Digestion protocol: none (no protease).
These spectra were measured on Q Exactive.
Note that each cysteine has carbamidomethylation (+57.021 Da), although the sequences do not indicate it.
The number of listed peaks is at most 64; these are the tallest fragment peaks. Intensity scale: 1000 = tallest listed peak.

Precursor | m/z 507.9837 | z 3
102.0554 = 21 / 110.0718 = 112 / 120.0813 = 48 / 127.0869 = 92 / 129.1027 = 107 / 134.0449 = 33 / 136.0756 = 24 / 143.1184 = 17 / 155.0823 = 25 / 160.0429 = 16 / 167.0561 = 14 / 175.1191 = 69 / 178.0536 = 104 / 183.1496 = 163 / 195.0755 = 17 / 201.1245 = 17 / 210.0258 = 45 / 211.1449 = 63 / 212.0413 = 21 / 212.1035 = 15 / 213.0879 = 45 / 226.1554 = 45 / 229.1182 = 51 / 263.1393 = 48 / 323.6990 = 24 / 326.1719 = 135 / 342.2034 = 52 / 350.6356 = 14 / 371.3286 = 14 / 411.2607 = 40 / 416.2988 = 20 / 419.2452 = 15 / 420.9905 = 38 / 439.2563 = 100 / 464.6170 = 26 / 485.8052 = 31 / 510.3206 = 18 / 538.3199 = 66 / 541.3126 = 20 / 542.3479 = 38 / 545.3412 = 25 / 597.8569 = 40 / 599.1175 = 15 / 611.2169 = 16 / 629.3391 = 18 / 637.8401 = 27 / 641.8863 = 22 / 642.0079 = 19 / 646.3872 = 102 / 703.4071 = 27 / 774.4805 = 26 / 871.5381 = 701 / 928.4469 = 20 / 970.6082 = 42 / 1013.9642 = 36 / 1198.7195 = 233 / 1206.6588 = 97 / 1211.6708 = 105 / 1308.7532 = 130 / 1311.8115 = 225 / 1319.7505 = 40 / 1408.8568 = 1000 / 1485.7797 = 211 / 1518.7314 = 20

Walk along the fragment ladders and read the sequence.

With a charge of 3+, the precursor at m/z 507.9837 amounts to 1520.929 Da as a neutral molecule.

y ladder, starting at 19.018 for water plus a proton, read from the C-terminus:
y1 175.1191: +156.1013 = R
y3 416.2988: +241.1797 = a gap consistent with K + L/I
y4 545.3412: +129.0424 = E
y5 646.3872: +101.0460 = T
y6 774.4805: +128.0933 = K
y7 871.5381: +97.0576 = P
y8 970.6082: +99.0701 = V
y10 1198.7195: +228.1113 = a gap consistent with D + L/I, or E + V, or M + P
y11 1311.8115: +113.0920 = L/I
y12 1408.8568: +97.0453 = P
Gap between the last y ion and the whole peptide (MH+): 113.08 = L/I

For the b series, read from the N-terminus and start from a proton (1.007):
b2 211.1449: +210.1376 = a gap consistent with L/I + P
b4 439.2563: +228.1114 = a gap consistent with D + L/I, or E + V, or M + P

Across the two ladders, b 439.2563 to the complement of y 1198.7195: 115.03 = D
Across the two ladders, b 439.2563 to the complement of y 970.6082: 113.08 = L/I

Result: LPLDLVPKTE<241.1797>R, incomplete where a mass is shown. I and L are not distinguished.

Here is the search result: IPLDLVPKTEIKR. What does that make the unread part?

Gap 241.1797 -> IK (241.179)
Calculated mass 1520.929 Da; observed 1520.929 Da.

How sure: very high
Explained peaks: 102.0554 is imm E; 175.1191 is y1; 183.1496 is a2; 201.1245 is internal-LD-CO; 211.1449 is b2; 226.1554 is internal-PK; 229.1182 is internal-LD; 323.6990 is y5 2+; 326.1719 is internal-PLD; 342.2034 is internal-LDL; 411.2607 is a4; 416.2988 is y3; 439.2563 is b4; 485.8052 is y8 2+; 542.3479 is y9 2+; 545.3412 is y4; 646.3872 is y5; 774.4805 is y6; 871.5381 is y7; 970.6082 is y8; 1198.7195 is y10; 1311.8115 is y11; 1408.8568 is y12